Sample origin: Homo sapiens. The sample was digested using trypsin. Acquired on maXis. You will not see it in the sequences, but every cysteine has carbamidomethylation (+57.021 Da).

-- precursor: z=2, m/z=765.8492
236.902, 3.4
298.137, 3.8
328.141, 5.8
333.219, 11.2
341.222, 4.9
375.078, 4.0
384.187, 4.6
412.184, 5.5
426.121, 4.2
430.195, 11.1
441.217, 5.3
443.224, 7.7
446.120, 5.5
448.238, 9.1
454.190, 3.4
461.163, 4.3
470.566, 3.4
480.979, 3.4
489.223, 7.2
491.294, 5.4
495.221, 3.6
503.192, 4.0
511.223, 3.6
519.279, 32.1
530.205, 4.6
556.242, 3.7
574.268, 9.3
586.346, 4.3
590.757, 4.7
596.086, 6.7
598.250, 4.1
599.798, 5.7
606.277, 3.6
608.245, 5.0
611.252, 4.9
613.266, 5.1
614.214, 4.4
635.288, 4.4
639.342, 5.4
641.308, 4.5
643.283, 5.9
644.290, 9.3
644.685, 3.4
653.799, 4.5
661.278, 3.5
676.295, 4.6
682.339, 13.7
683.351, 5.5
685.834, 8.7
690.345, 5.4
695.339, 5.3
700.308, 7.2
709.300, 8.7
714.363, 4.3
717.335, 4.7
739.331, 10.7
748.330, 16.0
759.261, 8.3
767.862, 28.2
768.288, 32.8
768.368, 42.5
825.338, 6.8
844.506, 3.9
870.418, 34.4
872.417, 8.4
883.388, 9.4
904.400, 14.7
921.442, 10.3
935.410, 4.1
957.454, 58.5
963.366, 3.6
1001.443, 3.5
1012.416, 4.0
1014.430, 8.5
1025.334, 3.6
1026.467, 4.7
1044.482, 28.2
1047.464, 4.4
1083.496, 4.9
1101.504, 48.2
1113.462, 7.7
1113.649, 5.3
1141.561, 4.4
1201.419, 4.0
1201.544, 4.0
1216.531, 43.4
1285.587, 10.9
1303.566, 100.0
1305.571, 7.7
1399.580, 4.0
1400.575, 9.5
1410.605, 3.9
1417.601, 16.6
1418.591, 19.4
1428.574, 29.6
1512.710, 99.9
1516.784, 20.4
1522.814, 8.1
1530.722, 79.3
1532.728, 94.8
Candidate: INSDGSSTSYADSVK 0.99
PTMs: none
Mass error: -0.5 ppm
Cleavages seen: 11 of 14
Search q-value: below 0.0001
Peaks accounted for: 298.137 b3-NH3, 333.219 y3, 412.184 b4-H2O, 430.195 b4, 448.238 y4, 519.279 y5, 556.242 b6-H2O, 643.283 y13-H2O++, 661.278 b7, 682.339 y6, 700.308 y14-H2O++, 709.300 y14++, 870.418 y8, 957.454 y9, 1012.416 b10, 1026.467 y10-H2O, 1044.482 y10, 1083.496 y11-H2O, 1101.504 y11, 1216.531 y12, 1303.566 y13, 1399.580 y14-H2O, 1400.575 y14-NH3, 1417.601 y14